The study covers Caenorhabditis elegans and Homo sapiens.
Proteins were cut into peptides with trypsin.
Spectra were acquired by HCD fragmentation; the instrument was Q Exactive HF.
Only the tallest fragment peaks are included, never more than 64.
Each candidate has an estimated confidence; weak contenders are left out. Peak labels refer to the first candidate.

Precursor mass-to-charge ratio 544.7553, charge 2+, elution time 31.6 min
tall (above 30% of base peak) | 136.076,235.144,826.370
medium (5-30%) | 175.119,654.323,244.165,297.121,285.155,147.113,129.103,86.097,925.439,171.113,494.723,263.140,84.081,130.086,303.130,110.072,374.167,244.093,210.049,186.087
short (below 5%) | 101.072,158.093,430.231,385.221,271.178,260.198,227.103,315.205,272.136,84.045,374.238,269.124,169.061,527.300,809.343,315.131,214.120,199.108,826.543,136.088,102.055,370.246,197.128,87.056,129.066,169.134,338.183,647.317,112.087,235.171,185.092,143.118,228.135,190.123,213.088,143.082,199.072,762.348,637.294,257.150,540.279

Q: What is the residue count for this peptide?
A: Length: 9 residues.

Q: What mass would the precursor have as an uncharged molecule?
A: 1087.496 Da, where the mass equals 2 times (m/z − 1.00728).

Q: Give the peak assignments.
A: y_1 +R (175.119), y_2 +Y (338.183), y_4 +TT (540.279), y_5 +N (654.323), y_7 +GD (826.370), y_8 +V (925.439), b_2 +YV (263.140), y_1-NH3 (158.093), y_5-NH3 (637.294), y_7-NH3 (809.343), a_2 (235.144), imm(N) (87.056), imm(R-NH3) (112.087), imm(Y) (136.076)

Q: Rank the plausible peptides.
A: {"YVGDNTTYR": 0.99}

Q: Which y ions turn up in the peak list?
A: y1, y2, y4, y5, y7 and y8.